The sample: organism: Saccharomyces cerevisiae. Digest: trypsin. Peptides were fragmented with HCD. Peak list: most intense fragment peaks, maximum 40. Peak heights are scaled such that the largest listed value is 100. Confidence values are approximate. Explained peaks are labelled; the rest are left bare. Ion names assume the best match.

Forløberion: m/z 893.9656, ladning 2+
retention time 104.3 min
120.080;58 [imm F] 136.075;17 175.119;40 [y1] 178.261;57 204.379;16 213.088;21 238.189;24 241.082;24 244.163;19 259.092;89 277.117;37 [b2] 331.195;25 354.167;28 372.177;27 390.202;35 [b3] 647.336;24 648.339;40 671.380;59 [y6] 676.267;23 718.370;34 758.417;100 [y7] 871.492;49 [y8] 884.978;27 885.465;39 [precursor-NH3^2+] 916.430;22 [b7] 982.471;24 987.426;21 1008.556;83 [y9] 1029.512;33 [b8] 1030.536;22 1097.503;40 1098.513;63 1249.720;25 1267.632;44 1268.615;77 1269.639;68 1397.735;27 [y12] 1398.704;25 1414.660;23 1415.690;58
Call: [Acetyl]-SFLQNFHISPGQTIR
Match confidence: 0.99
Mods: acetylation on the N-terminus | Precursor mass error: +0.2 ppm | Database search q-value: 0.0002 | Measured neutral mass: 1785.917 Da
Likely co-fragmented peptide: EEIFGLDTYAAGSTSPK [z=2] - 244.163 = y2, 259.092 = b2, 331.195 = y3, 372.177 = b3, 647.336 = y7, 718.370 = y8, 1097.503 = y11